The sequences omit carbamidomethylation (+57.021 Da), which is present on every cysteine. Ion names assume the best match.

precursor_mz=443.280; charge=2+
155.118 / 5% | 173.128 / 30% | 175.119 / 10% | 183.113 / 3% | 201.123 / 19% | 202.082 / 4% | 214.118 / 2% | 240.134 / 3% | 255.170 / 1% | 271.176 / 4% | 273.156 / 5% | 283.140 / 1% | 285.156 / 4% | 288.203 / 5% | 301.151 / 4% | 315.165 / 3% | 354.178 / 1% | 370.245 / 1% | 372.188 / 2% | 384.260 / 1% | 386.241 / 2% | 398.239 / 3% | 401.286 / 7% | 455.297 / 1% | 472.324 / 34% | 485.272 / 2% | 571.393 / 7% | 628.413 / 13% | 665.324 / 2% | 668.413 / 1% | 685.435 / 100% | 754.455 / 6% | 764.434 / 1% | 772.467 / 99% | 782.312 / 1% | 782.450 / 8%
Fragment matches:
y1 175.119
y2 288.203
y3 401.286
y4 472.324
y5 571.393
y6 628.413
y7 685.435
y8 772.467
b2 201.123
b4 315.165
b6 485.272
y2-NH3 271.176
y3-NH3 384.260
y4-NH3 455.297
y7-NH3 668.413
y8-H2O 754.455
b2-H2O 183.113
b3-H2O 240.134
a2 173.128
int(SGG) 202.082
int(GGV) 214.118
int(GGVA) 285.156
int(SGGV) 301.151
Candidate: LSGGVAIIR
Confidence: 0.99
Modifications: none
Monoisotopic mass: 884.5444 Da
Matched intensity: 91%
Backbone bonds with an ion: 8 of 8
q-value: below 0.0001
Source protein: Chaperonin GroEL (groEL, O67943)
Residues: 372-380
Taxon: Aquifex aeolicus
Neutral mass: 884.545 Da
Order not fixed by the main ion series: none

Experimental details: Sample: Aquifex aeolicus. The sample: strain: VF5; material: cells; medium: SME mineral medium with thiosulfate under H2/CO2; time: late exponential phase; extract: total protein extract (5% SDS), S-Trap digestion. Digest: trypsin. Mass spectrometer Q Exactive, fragmentation HCD.